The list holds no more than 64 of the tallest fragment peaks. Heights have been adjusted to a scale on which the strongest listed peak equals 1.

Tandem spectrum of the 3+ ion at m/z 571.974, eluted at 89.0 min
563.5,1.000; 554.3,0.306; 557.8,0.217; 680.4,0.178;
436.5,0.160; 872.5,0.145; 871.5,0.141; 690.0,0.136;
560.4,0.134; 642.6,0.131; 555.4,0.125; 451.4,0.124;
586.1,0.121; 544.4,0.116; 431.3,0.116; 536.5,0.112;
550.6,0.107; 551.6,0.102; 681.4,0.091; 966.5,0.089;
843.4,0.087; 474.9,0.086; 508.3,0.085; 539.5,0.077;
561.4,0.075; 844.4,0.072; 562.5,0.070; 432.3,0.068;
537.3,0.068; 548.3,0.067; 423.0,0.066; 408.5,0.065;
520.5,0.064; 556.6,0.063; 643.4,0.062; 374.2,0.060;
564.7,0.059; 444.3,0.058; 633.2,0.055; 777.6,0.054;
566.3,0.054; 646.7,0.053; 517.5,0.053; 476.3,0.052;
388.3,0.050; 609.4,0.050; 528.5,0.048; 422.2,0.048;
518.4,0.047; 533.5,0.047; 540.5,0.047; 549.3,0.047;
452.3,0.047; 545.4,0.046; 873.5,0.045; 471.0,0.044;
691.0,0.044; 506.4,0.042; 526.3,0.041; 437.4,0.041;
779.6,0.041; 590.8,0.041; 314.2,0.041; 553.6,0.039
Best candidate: [+304.2071]-FNNYPMVLGAQR 90%
PTMs: a TMTpro tag on the N-terminus; Matched intensity: 24%; Cleavages seen: 6 of 11; Source protein: E3 ubiquitin-protein ligase TRIM21 (Trim21, D4ACF2); Location: 338-349; Taxon: Rattus norvegicus; Neutral mass: 1712.900 Da; Order taken from the database: F1-N3, P5-M6, A10-R12
Fragment matches:
374.2  y3
431.3  y4
436.5  y8²⁺
526.3  y5-H2O
536.5  b6²⁺
544.4  y5
545.4  y5 13C
548.3  b2-H2O
586.1  b7²⁺
642.6  b8²⁺
680.4  b3
681.4  b3 13C
843.4  b4
871.5  y8

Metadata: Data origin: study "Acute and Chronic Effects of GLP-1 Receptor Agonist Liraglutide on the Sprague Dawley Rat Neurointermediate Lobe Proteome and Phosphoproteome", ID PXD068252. The analysed material came from Rattus norvegicus. Recorded for this sample: material: neurointermediate lobe of pituitary; strain: Sprague Dawley; fraction: 10. Peptides were generated by digestion with trypsin. The peptide ions were fragmented by CID; the mass spectrometer was Orbitrap Fusion Lumos. Expect fragment mass errors of up to 0.5 m/z.